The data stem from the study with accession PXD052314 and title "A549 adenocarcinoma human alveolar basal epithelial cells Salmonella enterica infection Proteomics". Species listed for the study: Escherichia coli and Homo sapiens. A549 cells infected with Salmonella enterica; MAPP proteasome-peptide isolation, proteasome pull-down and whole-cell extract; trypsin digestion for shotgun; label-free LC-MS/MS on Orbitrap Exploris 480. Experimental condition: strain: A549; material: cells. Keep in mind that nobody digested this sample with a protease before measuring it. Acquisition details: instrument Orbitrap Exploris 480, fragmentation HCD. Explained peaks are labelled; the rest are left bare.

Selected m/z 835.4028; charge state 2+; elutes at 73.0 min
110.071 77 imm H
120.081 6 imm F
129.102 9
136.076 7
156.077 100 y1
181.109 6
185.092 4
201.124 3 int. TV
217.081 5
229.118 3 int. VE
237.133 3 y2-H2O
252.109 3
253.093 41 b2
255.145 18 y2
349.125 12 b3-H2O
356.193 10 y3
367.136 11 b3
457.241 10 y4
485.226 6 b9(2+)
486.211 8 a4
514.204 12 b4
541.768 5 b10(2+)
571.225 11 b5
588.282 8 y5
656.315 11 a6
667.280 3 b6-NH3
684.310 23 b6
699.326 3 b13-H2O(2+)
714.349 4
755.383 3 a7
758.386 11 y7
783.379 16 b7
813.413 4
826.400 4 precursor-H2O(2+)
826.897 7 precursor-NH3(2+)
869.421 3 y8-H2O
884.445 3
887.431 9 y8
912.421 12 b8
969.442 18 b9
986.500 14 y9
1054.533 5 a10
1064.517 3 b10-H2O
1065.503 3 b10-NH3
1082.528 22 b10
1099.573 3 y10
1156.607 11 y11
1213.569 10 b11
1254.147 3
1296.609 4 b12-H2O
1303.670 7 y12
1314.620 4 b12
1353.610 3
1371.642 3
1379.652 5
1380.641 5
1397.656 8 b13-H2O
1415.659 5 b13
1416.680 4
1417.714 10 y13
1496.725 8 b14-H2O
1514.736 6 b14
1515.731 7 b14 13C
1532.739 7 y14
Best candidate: HDNFGIVEGLMTTVH
Match probability: 99%
Mods: none
Formula: C73H112N20O23S
Theoretical neutral mass: 1668.7930 Da
Matched intensity: 90%
Order taken from the database: none